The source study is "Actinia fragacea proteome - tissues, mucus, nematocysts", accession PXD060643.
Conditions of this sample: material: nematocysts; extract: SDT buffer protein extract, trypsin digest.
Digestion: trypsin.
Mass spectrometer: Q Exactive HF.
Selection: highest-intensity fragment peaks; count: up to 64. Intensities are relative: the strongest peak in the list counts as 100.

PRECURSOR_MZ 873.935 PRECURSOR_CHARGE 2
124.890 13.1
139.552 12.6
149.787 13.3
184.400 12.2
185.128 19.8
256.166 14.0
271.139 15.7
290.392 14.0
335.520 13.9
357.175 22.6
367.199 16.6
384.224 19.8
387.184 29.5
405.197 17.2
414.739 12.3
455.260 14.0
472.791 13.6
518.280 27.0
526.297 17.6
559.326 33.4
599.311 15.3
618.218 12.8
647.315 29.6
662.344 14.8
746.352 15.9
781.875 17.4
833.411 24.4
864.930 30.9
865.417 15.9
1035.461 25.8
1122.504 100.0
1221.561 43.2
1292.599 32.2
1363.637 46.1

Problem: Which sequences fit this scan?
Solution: LAAQAAVSSDKESANER
Confidence: very strong, 99%

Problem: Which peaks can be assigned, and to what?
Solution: {"185.128": "b2", "256.166": "b3", "271.139": "int(AAQ)", "367.199": "b4-NH3", "384.224": "b4", "455.260": "b5", "526.297": "b6", "746.352": "y14++", "781.875": "y15++", "833.411": "y7", "864.930": "p-H2O++", "865.417": "p-NH3++", "1035.461": "y9", "1122.504": "y10", "1221.561": "y11", "1292.599": "y12", "1363.637": "y13"}

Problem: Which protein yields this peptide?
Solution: Cytoplasmic dynein 1 intermediate chain 2-like (LOC116300080, A0A6P8IDY1, Actinia tenebrosa), residues 35 to 51.